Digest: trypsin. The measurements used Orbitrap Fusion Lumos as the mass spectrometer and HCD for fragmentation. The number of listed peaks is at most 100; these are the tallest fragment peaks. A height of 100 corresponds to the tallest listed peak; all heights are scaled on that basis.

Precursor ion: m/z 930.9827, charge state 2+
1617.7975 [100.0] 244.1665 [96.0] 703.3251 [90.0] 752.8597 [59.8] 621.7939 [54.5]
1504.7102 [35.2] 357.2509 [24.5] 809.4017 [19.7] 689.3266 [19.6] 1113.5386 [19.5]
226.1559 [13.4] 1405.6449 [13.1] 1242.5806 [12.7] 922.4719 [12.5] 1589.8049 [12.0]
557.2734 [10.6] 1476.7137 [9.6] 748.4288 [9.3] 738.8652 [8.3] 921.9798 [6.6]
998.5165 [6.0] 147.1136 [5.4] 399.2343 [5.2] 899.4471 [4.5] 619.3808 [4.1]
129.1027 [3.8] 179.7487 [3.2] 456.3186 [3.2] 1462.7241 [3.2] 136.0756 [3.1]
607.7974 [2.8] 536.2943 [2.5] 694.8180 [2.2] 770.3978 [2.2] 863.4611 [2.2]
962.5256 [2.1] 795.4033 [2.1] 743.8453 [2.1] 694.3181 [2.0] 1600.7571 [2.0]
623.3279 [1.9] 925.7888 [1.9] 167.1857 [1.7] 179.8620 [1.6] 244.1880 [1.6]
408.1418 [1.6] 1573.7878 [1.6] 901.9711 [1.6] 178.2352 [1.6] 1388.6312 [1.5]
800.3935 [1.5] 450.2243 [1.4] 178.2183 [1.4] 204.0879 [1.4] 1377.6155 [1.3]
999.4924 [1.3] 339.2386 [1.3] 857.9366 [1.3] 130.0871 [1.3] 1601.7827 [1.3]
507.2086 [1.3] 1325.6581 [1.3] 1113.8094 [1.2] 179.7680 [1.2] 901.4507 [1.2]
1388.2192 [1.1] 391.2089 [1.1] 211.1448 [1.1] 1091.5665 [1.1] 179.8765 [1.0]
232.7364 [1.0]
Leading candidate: RIEHSFEVDEYVLPK
Certainty: 0.99
Molecular formula: C85H129N21O26; Theoretical neutral mass: 1859.9418 Da; Bond coverage: 12 of 14; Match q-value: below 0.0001; Stretches of unproven order: R1-E3
Annotation: 147.1136: y1; 244.1665: y2; 357.2509: y3; 456.3186: y4; 619.3808: y5; 748.4288: y6; 863.4611: y7; 962.5256: y8; 1091.5665: y9; 1325.6581: y11; 1462.7241: y12; 399.2343: b3; 536.2943: b4; 623.3279: b5; 770.3978: b6; 899.4471: b7; 450.2243: b7++; 998.5165: b8; 1113.5386: b9; 557.2734: b9++; 1242.5806: b10; 621.7939: b10++; 1405.6449: b11; 703.3251: b11++; 1504.7102: b12; 752.8597: b12++; 1617.7975: b13; 809.4017: b13++; 857.9366: b14++; 129.1027: y1-H2O; 130.0871: y1-NH3; 226.1559: y2-H2O; 339.2386: y3-H2O; 1388.6312: b11-NH3; 694.3181: b11-H2O++; 694.8180: b11-NH3++; 1600.7571: b13-NH3; 800.3935: b13-H2O++; 1476.7137: a12; 1589.8049: a13; 921.9798: p-H2O++; 922.4719: p-NH3++; 211.1448: LP internal; 408.1418: DEY internal; 507.2086: VDEY internal; 136.0756: imm(Y)